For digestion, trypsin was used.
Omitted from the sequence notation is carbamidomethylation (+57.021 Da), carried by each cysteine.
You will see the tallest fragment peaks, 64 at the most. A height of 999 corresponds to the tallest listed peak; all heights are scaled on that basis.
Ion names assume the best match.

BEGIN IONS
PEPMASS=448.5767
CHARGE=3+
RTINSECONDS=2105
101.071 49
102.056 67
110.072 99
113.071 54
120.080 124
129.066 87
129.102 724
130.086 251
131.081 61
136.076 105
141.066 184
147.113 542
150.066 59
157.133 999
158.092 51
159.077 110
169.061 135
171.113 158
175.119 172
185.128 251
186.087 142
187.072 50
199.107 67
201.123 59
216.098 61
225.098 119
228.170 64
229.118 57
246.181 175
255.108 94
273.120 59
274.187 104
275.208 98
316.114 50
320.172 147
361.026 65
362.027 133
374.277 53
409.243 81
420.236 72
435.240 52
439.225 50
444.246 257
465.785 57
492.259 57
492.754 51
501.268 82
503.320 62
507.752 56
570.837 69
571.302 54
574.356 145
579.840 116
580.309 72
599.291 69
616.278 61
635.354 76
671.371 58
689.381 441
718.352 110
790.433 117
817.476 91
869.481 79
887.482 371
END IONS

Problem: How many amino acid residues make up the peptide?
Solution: 13 amino acid residues.

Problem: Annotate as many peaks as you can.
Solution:
imm. E: 102.056
y1-H2O: 129.102
y1-NH3: 130.086
GT-CO internal: 131.081
GT-H2O internal: 141.066
y1: 147.113
a2: 157.133
GT internal: 159.077
LG internal: 171.113
b2: 185.128
N[Deamidated]A internal: 187.072
PT internal: 199.107
EV-CO internal: 201.123
TN internal: 216.098
VK internal: 228.170
EV internal: 229.118
GTN-H2O internal: 255.108
GTN internal: 273.120
y2: 275.208
N[Deamidated]AE internal: 316.114
y3: 374.277
y8-H2O^2: 435.240
b5-H2O: 439.225
y8^2: 444.246
y9-H2O^2: 492.259
y9-NH3^2: 492.754
y9^2: 501.268
y4: 503.320
y11-H2O^2: 571.302
y5: 574.356
y6-H2O: 671.371
y6: 689.381
y7: 790.433
y8-H2O: 869.481
y8: 887.482

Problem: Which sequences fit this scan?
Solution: ALGTNPTN[Deamidated]AEVKK, probability 99%